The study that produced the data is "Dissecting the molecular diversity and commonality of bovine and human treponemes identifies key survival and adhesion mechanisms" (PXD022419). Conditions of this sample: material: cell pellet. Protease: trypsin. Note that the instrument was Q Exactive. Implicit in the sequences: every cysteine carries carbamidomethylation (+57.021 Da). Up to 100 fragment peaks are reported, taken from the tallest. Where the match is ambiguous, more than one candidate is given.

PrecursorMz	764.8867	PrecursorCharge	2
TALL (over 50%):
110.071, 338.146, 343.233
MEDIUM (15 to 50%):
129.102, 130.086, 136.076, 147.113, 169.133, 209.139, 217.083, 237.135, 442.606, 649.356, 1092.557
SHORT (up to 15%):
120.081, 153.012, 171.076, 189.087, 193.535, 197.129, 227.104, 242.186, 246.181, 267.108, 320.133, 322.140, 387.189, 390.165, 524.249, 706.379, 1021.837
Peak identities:
y(1) +K 147.113
y(2) +V 246.181
y(3) +P 343.233
y(6) +FTD 706.379
y(10) 1092.557
b(3) +AEH 338.146
b(5) +VS 524.249
y(1)-H2O 129.102
y(1)-NH3 130.086
b(3)-H2O 320.133
internal PV-CO 169.133
internal TD-CO 189.087
internal PV 197.129
internal HV-CO 209.139
internal TD 217.083
internal HV 237.135
internal EH 267.108
internal SGLE 387.189
H immonium 110.071
F immonium 120.081
Peptide: AEHVSGLEFTDPVK (confident, 99%)
Modified residues: none | Share of listed intensity explained: 78% | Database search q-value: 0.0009 | Protein match: 5'-Nucleotidase C-terminal domain-containing protein (HMPREF9195_01411, A0AA87NRB0) | Location: 199-212